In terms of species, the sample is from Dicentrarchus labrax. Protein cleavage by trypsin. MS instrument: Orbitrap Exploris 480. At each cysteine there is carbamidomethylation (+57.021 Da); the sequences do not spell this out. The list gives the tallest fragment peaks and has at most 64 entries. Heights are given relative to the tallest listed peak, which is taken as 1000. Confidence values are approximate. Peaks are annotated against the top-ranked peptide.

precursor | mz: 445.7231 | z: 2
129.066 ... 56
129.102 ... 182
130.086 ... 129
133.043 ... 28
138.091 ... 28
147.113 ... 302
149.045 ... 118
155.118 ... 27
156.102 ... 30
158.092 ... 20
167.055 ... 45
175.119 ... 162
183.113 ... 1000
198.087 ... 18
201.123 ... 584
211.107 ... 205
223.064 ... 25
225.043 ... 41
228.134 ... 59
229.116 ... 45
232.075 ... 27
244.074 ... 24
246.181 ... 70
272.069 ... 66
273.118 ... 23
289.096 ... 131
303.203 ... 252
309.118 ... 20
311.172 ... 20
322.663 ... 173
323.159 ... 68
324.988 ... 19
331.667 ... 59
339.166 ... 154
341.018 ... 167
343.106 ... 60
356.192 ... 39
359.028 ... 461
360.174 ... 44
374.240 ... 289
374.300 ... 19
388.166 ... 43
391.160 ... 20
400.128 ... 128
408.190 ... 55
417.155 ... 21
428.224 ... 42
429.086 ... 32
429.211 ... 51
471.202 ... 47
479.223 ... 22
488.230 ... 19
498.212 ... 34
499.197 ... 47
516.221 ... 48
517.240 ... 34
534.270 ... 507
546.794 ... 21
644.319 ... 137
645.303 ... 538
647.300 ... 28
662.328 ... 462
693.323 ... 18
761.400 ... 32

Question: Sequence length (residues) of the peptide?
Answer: The peptide has 8 residues.

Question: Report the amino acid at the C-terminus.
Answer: It is lysine (K).

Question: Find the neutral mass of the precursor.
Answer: By the relation M = (m/z − 1.00728) × 2, M is 889.432 Da.

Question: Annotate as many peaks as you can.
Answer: 147.113 (y1 +K), 246.181 (y2 +V), 303.203 (y3 +G), 374.240 (y4 +A), 534.270 (y5 +C), 662.328 (y6 +Q), 331.667 (y6^2), 761.400 (y7 +V), 229.116 (b2 +EV), 129.102 (y1-H2O), 130.086 (y1-NH3), 517.240 (y5-NH3), 645.303 (y6-NH3), 211.107 (b2-H2O), 339.166 (b3-H2O), 499.197 (b4-H2O), 201.123 (a2), 129.066 (int(AG)), 228.134 (int(VQ)), 232.075 (int(CA)), 289.096 (int(QC)), 388.166 (int(VQC)), 417.155 (int(QCAG)), 133.043 (immonium C(cam))

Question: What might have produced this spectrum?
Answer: EVQCAGVK
Conf.: very high

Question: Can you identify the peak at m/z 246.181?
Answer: The peak at m/z 246.181 is y2: the last 2 residues (VK), charge 1+.

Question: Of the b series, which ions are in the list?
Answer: b2.

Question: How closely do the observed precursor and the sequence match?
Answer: The m/z should be 445.7237 in theory, so the error is -1.2 ppm.

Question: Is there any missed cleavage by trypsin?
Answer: Count: 0.